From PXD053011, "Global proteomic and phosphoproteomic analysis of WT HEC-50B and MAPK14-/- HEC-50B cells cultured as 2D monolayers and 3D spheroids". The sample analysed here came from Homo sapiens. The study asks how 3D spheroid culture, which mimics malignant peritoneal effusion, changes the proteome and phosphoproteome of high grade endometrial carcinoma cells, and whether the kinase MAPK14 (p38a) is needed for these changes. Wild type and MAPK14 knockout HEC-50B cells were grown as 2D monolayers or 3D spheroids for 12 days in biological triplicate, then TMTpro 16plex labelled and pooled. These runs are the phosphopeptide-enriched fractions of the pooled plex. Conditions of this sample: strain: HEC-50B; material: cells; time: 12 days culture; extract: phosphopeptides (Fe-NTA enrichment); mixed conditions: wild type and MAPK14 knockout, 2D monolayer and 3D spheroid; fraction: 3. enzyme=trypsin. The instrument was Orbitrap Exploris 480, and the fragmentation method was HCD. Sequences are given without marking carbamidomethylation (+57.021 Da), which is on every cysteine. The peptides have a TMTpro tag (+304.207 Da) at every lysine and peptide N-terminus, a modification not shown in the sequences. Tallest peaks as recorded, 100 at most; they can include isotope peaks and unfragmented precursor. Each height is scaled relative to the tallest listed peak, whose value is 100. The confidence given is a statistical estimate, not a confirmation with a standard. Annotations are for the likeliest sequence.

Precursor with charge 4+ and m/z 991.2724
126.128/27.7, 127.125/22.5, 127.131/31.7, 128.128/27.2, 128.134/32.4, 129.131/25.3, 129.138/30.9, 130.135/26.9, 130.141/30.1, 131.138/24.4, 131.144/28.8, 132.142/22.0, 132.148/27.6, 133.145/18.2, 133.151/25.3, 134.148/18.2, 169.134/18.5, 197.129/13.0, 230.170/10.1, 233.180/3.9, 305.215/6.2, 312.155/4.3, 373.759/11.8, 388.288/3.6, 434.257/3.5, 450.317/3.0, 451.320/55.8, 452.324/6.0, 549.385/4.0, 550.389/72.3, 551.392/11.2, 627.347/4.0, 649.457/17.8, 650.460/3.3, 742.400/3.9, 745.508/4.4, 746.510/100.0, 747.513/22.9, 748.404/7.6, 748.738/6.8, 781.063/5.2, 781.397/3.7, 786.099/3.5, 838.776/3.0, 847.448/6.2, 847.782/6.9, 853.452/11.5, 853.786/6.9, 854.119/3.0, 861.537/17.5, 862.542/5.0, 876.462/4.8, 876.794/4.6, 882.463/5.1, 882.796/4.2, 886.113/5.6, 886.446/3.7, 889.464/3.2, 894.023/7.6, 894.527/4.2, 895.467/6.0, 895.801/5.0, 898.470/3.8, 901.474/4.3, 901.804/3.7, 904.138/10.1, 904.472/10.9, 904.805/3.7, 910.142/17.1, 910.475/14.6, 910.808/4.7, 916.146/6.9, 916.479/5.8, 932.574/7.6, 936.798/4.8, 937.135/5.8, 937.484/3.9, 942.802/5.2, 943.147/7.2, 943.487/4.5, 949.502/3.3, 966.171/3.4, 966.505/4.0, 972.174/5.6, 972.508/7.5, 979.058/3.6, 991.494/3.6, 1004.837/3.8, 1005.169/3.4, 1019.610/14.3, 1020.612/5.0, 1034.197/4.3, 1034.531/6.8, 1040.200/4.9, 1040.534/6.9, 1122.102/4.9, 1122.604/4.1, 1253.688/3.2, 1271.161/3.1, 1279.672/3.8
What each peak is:
746.510 → y4
550.389 → y2
451.320 → y1
128.134 → tag reporter
127.131 → tag reporter
129.138 → tag reporter
130.141 → tag reporter
131.144 → tag reporter
126.128 → tag reporter
132.148 → tag reporter
128.128 → tag reporter
130.135 → tag reporter
129.131 → tag reporter
133.151 → tag reporter
131.138 → tag reporter
747.513 → y4 iso1
127.125 → tag reporter
132.142 → tag reporter
169.134 → int. PV-CO
133.145 → tag reporter
134.148 → tag reporter
649.457 → y3
861.537 → y5
1019.610 → y7
197.129 → int. PV
373.759 → y4++
551.392 → y2 iso1
932.574 → y6
894.023 → b7++
305.215 → cleaved tag
452.324 → y1 iso1
886.113 → b15+++
781.063 → b12+++
1020.612 → y7 iso1
862.542 → y5 iso1
1122.102 → b12-H3PO4++
312.155 → int. DPV
894.527 → b7++ iso1
1122.604 → b12-H3PO4++ iso1
627.347 → b5++
1279.672 → b15-H3PO4++
886.446 → b15+++ iso1
781.397 → b12+++ iso1
979.058 → b9-H3PO4++
434.257 → b1
650.460 → y3 iso1
1253.688 → b5
Best hit: EKEEETKTS[Phospho]NGDLSDSTVSADPVVK [90%] or EKEEETKT[Phospho]SNGDLSDSTVSADPVVK [10%]
Modifications: phosphorylation on S9
Calculated monoisotopic mass: 3961.0563 Da
Mass error: +1.1 ppm
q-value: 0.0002
Measured neutral mass: 3961.060 Da